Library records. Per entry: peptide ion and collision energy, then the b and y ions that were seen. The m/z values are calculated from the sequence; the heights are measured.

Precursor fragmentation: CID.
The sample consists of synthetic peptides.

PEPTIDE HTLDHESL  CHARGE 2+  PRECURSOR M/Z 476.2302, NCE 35
(219.134,0.040) y2,
(239.114,0.030) b2,
(302.646,0.030) b5++,
(348.177,0.010) y3,
(367.167,0.160) b6++,
(410.683,0.280) b7++,
(467.225,1.000) b4,
(604.284,0.040) b5,
(713.346,0.030) y6,
(733.326,0.050) b6,
(814.394,0.030) y7

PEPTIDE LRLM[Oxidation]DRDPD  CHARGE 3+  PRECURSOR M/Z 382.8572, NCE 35
(134.045,0.030) y1,
(231.098,0.180) y2,
(251.616,0.020) y4++,
(265.660,0.070) b4++,
(270.192,0.210) b2,
(309.130,0.040) y5++,
(323.173,0.130) b5++,
(346.124,0.090) y3,
(401.224,0.210) b6++,
(439.190,0.500) y7++,
(458.737,1.000) b7++,
(502.226,0.050) y4,
(507.263,0.670) b8++,
(517.240,0.200) y8++,
(530.312,0.040) b4,
(617.253,0.120) y5,
(645.339,0.030) b5

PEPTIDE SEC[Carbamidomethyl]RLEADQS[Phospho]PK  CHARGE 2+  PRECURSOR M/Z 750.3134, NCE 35
(244.166,0.140) y2,
(411.164,0.030) y3,
(423.692,0.140) b7++,
(533.214,0.070) b4,
(539.223,0.110) y4,
(562.261,0.010) y9++,
(628.734,0.040) b10++,
(642.276,0.460) y10++,
(646.298,0.060) b5,
(654.249,0.080) y5,
(677.261,0.020) b11++,
(706.797,0.020) y11++,
(725.287,0.150) y6,
(775.340,0.240) b6,
(846.377,0.110) b7,
(854.329,0.010) y7,
(961.404,1.000) b8,
(967.413,0.040) y8,
(1089.463,0.110) b9,
(1256.461,0.030) b10

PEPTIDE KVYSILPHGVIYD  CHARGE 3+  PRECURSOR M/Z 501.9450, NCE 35
(297.108,0.200) y2,
(352.174,0.017) y6++,
(410.192,0.050) y3,
(457.243,0.033) y8++,
(547.821,0.283) b10++,
(591.350,0.033) b5,
(604.364,0.600) b11++,
(685.895,1.000) b12++,
(688.366,0.100) y12++,
(800.394,0.033) y7

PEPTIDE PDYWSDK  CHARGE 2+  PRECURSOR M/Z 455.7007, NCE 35
(147.113,0.090) y1,
(213.087,0.350) b2,
(262.140,0.060) y2,
(349.172,0.170) y3,
(349.661,0.040) y5++,
(376.150,0.180) b3,
(407.174,0.010) y6++,
(535.251,0.310) y4,
(562.230,0.070) b4,
(649.262,0.050) b5,
(698.314,1.000) y5,
(764.289,0.180) b6,
(813.341,0.630) y6